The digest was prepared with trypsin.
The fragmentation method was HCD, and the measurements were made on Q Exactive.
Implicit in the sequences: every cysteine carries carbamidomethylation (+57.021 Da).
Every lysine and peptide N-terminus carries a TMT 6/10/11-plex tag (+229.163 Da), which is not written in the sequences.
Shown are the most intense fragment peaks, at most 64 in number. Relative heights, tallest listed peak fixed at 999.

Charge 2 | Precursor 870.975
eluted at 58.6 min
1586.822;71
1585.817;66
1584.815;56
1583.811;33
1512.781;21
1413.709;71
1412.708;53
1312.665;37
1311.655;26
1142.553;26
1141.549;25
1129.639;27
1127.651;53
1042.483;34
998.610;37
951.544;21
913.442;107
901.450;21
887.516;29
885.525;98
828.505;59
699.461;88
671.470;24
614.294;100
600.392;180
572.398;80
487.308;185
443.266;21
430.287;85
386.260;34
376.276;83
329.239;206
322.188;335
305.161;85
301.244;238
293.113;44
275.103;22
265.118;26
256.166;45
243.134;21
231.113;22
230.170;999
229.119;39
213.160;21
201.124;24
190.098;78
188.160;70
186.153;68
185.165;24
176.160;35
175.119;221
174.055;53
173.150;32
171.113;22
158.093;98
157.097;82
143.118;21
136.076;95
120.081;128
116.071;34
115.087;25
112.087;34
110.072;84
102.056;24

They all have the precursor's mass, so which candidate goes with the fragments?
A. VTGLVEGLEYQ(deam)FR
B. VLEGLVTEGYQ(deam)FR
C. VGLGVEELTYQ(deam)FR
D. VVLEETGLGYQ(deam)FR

A. Count of matched b and y ions: 17 for A, 6 for B, 7 for C and 6 for D.

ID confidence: 0.98
Peak assignments: intact tag = 230.17; y2 = 322.19; a1 = 301.24; y1 = 175.12; b1 = 329.24; b3 = 487.31; b4 = 600.39; Imm-F = 120.08; y7 = 913.44; y4 = 614.29; y1-NH3 = 158.09; b7 = 885.53; Imm-Y = 136.08; b5 = 699.46; y2-NH3 = 305.16; b2 = 430.29; a4 = 572.40; y12 isotope = 1413.71; b6 = 828.51; y12 = 1412.71; b9 = 1127.65; internal EY = 293.11; internal VE = 229.12; b8 = 998.61; y11 isotope = 1312.67; Imm-R-NH3 = 112.09; y8 = 1042.48; y9 isotope = 1142.55; y11 = 1311.66; internal EY-CO = 265.12; y9 = 1141.55; internal LV-CO = 185.17; a5 = 671.47; internal VE-CO = 201.12; Imm-E = 102.06; internal GL = 171.11; internal EY-H2O = 275.10; internal LV = 213.16; internal GL-CO = 143.12; internal LE = 243.13